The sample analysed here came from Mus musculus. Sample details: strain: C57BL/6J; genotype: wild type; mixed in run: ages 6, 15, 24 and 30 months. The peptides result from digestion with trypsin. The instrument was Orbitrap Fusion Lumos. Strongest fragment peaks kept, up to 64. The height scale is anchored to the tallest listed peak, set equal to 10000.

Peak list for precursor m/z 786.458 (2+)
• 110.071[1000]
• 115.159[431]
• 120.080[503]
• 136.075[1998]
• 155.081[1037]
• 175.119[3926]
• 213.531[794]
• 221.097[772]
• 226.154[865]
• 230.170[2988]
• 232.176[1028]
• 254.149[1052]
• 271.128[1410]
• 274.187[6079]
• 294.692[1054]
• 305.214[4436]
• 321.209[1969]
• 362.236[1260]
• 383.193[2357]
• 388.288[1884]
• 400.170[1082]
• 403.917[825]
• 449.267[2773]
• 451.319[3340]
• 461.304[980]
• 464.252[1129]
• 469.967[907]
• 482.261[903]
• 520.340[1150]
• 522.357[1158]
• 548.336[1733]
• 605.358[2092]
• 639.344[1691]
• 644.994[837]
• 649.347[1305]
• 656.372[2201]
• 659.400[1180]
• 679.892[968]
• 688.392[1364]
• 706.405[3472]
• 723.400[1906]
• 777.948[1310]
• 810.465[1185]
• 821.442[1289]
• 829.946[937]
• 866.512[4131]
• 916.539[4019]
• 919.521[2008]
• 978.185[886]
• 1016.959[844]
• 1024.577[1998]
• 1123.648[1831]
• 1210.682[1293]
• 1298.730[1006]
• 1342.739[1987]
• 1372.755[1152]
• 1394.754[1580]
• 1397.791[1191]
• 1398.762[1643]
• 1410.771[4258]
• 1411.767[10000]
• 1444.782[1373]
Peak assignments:
- 175.119: y1
- 254.149: internal-PGV
- 274.187: y2
- 305.214: whole tag
- 362.236: b1
- 383.193: internal-PGVE
- 449.267: b2
- 482.261: internal-PGVEV
- 520.340: a3
- 548.336: b3
- 605.358: b4
- 639.344: y6-NH3
- 656.372: y6
- 688.392: b5-H2O
- 706.405: b5
- 777.948: parent-NH3 2+
- 866.512: y8
- 916.539: b7
- 1024.577: y10
- 1123.648: y11
- 1210.682: y12
- 1298.730: b11
- 1397.791: b12
First choice: [+304.2071]-GSVGTPLPGVEVR (prob. 0.99)
Formula: C63[13C]7H119N17[15N]2O21
Calculated monoisotopic mass: 1570.9003 Da
Intensity explained: 46%
Backbone bonds with an ion: 8 of 12
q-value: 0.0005
Protein: Malonate--CoA ligase ACSF3, mitochondrial (Acsf3, Q3URE1)
Organism: Mus musculus
Measured neutral mass: 1570.901 Da
Residues the ladder does not order: P6-L7, P8-E11